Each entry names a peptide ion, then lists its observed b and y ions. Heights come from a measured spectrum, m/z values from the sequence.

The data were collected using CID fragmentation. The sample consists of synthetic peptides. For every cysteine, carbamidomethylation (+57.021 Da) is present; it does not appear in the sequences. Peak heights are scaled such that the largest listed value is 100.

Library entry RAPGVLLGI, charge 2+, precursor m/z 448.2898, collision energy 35
```
(132.102,5) y1
(189.123,48) y2
(228.146,7) b2
(297.690,3) b6++
(302.207,37) y3
(354.232,54) b7++
(382.742,99) b8++
(415.292,32) y4
(481.288,35) b5
(514.360,1) y5
(571.381,1) y6
(594.372,59) b6
(668.434,10) y7
(707.456,100) b7
(764.478,35) b8
```

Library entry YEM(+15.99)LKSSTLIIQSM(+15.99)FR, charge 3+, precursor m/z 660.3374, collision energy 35
```
(235.115,1) y3++
(278.631,1) y4++
(293.113,2) b2
(322.187,22) y2
(341.167,1) b5++
(342.660,6) y5++
(399.202,26) y6++
(428.199,2) b7++
(440.149,3) b3
(455.744,12) y7++
(469.223,28) y3
(478.723,2) b8++
(512.286,4) y8++
(535.265,25) b9++
(553.233,6) b4
(556.255,78) y4
(562.810,1) y9++
(591.807,100) b10++
(606.326,5) y10++
(648.349,91) b11++
(681.328,11) b5
(684.313,87) y5
(712.379,63) b12++
(755.895,27) b13++
(768.360,2) b6
(770.432,2) y13++
(797.397,59) y6
(829.412,35) b14++
(843.950,3) y14++
(855.392,2) b7
(902.947,13) b15++
(908.471,1) y15++
(910.482,14) y7
(956.439,5) b8
(1023.566,1) y8
(1069.523,22) b9
(1124.613,1) y9
(1182.608,27) b10
(1295.692,4) b11
(1298.677,1) y11
(1426.772,1) y12
```

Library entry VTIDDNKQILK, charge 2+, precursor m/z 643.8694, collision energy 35
```
(201.123,8) b2
(260.197,13) y2
(314.207,2) b3
(315.221,6) y5++
(372.242,5) y6++
(373.281,6) y3
(429.234,12) b4
(429.756,12) y7++
(487.269,13) y8++
(501.340,18) y4
(514.275,5) b9++
(543.811,100) y9++
(544.261,100) b5
(570.817,3) b10++
(594.335,80) y10++
(629.434,11) y5
(658.304,2) b6
(743.477,16) y6
(786.399,6) b7
(858.504,20) y7
(914.458,7) b8
(973.531,37) y8
(1027.542,18) b9
(1086.615,25) y9
(1140.626,17) b10
(1187.663,2) y10
```

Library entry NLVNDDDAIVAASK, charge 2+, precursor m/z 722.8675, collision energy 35
```
(228.134,8) b2
(234.145,5) y2
(305.182,7) y3
(327.203,30) b3
(330.208,1) y7++
(376.219,18) y4
(387.721,1) y8++
(441.246,3) b4
(445.235,1) y9++
(475.287,17) y5
(556.273,4) b5
(559.770,1) y11++
(588.372,6) y6
(609.304,18) y12++
(659.409,4) y7
(665.846,6) y13++
(671.299,3) b6
(774.436,5) y8
(786.326,2) b7
(857.364,1) b8
(889.463,11) y9
(970.448,8) b9
(1004.490,18) y10
(1069.516,9) b10
(1118.532,100) y11
(1140.553,5) b11
(1211.590,7) b12
(1217.601,53) y12
(1298.622,1) b13
(1330.685,1) y13
```

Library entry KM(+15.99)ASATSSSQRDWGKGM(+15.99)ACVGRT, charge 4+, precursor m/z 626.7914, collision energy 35
```
(167.098,1) y3++
(253.126,1) b5++
(276.138,2) b2
(276.167,2) y2
(296.647,1) y5++
(303.649,1) b6++
(332.166,1) y6++
(332.497,1) y9+++
(333.188,6) y3
(347.165,1) b7++
(347.175,1) b3
(351.504,1) y10+++
(384.521,1) b11+++
(405.683,1) y7++
(413.530,1) y11+++
(432.257,6) y4
(434.194,2) y8++
(434.197,2) b9++
(434.207,2) b4
(451.873,1) y12+++
(505.244,2) b5
(526.752,4) y10++
(546.593,2) y14+++
(546.595,2) b15+++
(565.602,4) b16+++
(575.603,3) y15+++
(576.277,4) b11++
(592.287,15) y5
(604.614,6) y16+++
(614.614,3) b17+++
(619.792,1) y11++
(633.625,10) y17+++
(633.791,10) b12++
(638.293,1) b18+++
(663.324,14) y6
(667.307,9) y18+++
(677.306,4) y12++
(690.986,9) y19+++
(691.636,6) b19+++
(693.324,3) b7
(719.997,12) y20+++
(724.659,2) b20+++
(726.830,5) b13++
(743.666,1) b21+++
(755.341,9) b14++
(755.356,9) y13++
(780.356,3) b8
(792.688,100) y22+++
(795.700,1) b22+++
(810.360,5) y7
(819.385,12) y14++
(819.389,12) b15++
(847.899,2) b16++
(862.901,3) y15++
(867.381,13) y8
(867.388,13) b9
(906.417,6) y16++
(921.417,2) b17++
(949.933,9) y17++
(995.446,1) b10
(995.476,1) y9
(1000.457,8) y18++
(1035.976,3) y19++
(1036.951,4) b19++
(1052.498,1) y10
(1079.492,6) y20++
(1086.485,1) b20++
(1114.996,1) b21++
(1115.010,1) y21++
(1151.547,1) b11
(1188.528,1) y22++
(1238.577,1) y11
(1266.574,1) b12
(1353.604,1) y12
(1509.675,1) b14
(1509.705,1) y13
```

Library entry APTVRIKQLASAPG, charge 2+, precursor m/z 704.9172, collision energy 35
```
(244.129,1) y3
(270.145,1) b3
(331.161,1) y4
(369.213,1) b4
(386.222,1) y8++
(402.198,1) y5
(447.780,2) b8++
(504.322,6) b9++
(515.282,2) y6
(520.814,1) y10++
(525.314,11) b5
(539.840,15) b10++
(570.348,1) y11++
(583.356,12) b11++
(618.875,100) b12++
(620.872,2) y12++
(638.398,9) b6
(643.341,2) y7
(667.401,7) b13++
(669.399,3) y13++
(766.493,11) b7
(771.436,1) y8
(884.520,1) y9
(894.552,6) b8
(1007.636,7) b9
(1040.621,1) y10
(1078.673,9) b10
(1139.690,1) y11
(1165.705,4) b11
(1236.742,22) b12
(1240.737,1) y12
(1337.790,1) y13
```

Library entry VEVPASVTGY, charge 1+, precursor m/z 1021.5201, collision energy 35
```
(328.187,1) b3
(340.150,1) y3
(425.239,1) b4
(439.219,1) y4
(496.277,8) b5
(526.251,2) y5
(583.309,11) b6
(597.288,2) y6
(682.377,29) b7
(694.341,100) y7
(783.425,13) b8
(793.409,21) y8
(840.446,15) b9
(922.452,1) y9
```

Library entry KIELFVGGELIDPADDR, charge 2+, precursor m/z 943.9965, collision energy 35
```
(290.146,7) y2
(371.229,2) b3
(405.173,1) y3
(476.210,1) y4
(484.313,2) b4
(487.271,1) b9++
(522.254,1) y9++
(573.263,100) y5
(579.275,1) y11++
(600.355,1) b11++
(631.381,7) b5
(688.290,16) y6
(702.344,6) y13++
(706.395,1) b13++
(730.450,17) b6
(787.471,7) b7
(799.427,2) b15++
(801.374,10) y7
(823.407,3) y15++
(844.493,5) b8
(879.949,2) y16++
(914.458,20) y8
(973.535,9) b9
(1043.500,4) y9
(1086.619,9) b10
(1100.522,12) y10
(1157.543,35) y11
(1199.703,17) b11
(1256.612,17) y12
(1314.730,65) b12
(1403.680,9) y13
(1411.783,1) b13
(1482.820,1) b14
(1516.764,4) y14
(1597.847,9) b15
(1645.807,3) y15
(1712.874,3) b16
(1758.891,1) y16
```

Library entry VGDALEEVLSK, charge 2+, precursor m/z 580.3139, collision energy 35
```
(234.145,17) y2
(272.124,17) b3
(288.174,1) y5++
(343.161,14) b4
(347.229,16) y3
(409.237,1) y7++
(444.755,1) y8++
(446.297,14) y4
(456.245,32) b5
(502.269,4) y9++
(530.780,2) y10++
(575.340,13) y5
(585.288,1) b6
(704.383,100) y6
(714.330,8) b7
(813.399,17) b8
(817.467,61) y7
(888.504,21) y8
(926.483,25) b9
(1003.531,23) y9
(1013.515,4) b10
(1060.552,19) y10
```